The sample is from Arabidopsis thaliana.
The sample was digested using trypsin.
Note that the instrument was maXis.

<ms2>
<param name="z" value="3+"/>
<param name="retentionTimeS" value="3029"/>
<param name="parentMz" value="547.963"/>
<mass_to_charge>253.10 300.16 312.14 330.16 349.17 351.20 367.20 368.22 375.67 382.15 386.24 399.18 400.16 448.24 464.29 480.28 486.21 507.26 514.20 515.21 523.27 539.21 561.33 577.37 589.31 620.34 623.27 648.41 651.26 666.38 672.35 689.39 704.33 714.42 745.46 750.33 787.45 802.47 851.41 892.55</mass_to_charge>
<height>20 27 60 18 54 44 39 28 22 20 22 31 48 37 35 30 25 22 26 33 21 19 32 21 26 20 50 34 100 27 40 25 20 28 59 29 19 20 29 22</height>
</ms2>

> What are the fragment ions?
367.20 = y3 +GYK | 480.28 = y4 +L | 666.38 = y6 +SV | 892.55 = y8 +IL | 253.10 = b2 +DH | 400.16 = b3 +F | 514.20 = b4 +N | 651.26 = b5 +H | 750.33 = b6 +V | 375.67 = b6(2+) | 382.15 = b3-18 | 523.27 = b9-18(2+) | 623.27 = a5 | 399.18 = int(HFN)

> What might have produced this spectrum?
DHFNHVILSVLGYK (confident)

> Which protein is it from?
Eukaryotic translation initiation factor 3 subunit D (TIF3D1, P56820), residues 478 to 491 (not unique: other genes encoding it, 4).

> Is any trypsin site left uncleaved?
Count: 0.

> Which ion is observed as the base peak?
The peak at m/z 651.26 belongs to b5, i.e. the first 5 residues (DHFNH), charge 1+.